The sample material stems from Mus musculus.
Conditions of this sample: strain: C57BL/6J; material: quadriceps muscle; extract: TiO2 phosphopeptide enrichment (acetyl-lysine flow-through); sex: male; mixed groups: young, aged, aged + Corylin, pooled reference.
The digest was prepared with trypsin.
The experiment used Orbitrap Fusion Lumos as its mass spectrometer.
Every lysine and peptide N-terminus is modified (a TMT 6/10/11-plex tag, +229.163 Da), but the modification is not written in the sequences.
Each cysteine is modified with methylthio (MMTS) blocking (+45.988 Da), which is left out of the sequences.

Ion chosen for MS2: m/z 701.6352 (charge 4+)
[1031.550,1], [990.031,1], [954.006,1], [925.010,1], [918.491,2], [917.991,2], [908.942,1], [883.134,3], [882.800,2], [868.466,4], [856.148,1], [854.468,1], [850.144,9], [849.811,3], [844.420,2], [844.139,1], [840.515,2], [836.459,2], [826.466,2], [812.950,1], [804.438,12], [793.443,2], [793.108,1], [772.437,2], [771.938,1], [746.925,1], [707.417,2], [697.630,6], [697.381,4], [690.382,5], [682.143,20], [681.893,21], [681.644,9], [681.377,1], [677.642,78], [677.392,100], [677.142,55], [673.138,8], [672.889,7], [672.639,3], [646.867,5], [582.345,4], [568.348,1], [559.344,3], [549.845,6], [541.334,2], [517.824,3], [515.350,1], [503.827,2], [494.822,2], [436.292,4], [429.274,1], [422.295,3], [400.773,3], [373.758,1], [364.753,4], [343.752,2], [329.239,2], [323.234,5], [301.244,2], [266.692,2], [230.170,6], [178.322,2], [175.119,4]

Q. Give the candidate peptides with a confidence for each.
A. {"VKNAYEESLDQLET[Phospho]LKR": 0.99}

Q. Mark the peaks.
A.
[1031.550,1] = n/a, [990.031,1] = n/a, [954.006,1] = n/a, [925.010,1] = b12^2, [918.491,2] = y13-98^2 13C, [917.991,2] = y13-98^2, [908.942,1] = n/a, [883.134,3] = n/a, [882.800,2] = n/a, [868.466,4] = b11^2, [856.148,1] = n/a, [854.468,1] = n/a, [850.144,9] = n/a, [849.811,3] = n/a, [844.420,2] = n/a, [844.139,1] = n/a, [840.515,2] = n/a, [836.459,2] = y12-98^2, [826.466,2] = n/a, [812.950,1] = n/a, [804.438,12] = b10^2, [793.443,2] = n/a, [793.108,1] = n/a, [772.437,2] = y11-98^2 13C, [771.938,1] = y11-98^2, [746.925,1] = b9^2, [707.417,2] = y10-98^2, [697.630,6] = prec-17^4 13C, [697.381,4] = prec-17^4, [690.382,5] = b8^2, [682.143,20] = n/a, [681.893,21] = n/a, [681.644,9] = n/a, [681.377,1] = b8-18^2, [677.642,78] = prec-98^4 13C2, [677.392,100] = prec-98^4 13C, [677.142,55] = prec-98^4, [673.138,8] = n/a, [672.889,7] = n/a, [672.639,3] = n/a, [646.867,5] = b7^2, [582.345,4] = b6^2, [568.348,1] = n/a, [559.344,3] = n/a, [549.845,6] = y7-98^2, [541.334,2] = n/a, [517.824,3] = b5^2, [515.350,1] = y2-17, [503.827,2] = n/a, [494.822,2] = n/a, [436.292,4] = b4^2, [429.274,1] = y5-98^2, [422.295,3] = n/a, [400.773,3] = b3^2, [373.758,1] = n/a, [364.753,4] = y4-98^2, [343.752,2] = b2^2, [329.239,2] = b1, [323.234,5] = y3^2, [301.244,2] = a1, [266.692,2] = y2^2, [230.170,6] = whole tag, [178.322,2] = n/a, [175.119,4] = y1

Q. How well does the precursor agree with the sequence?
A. The calculated m/z equals 701.6357; accordingly, the error equals -0.7 ppm.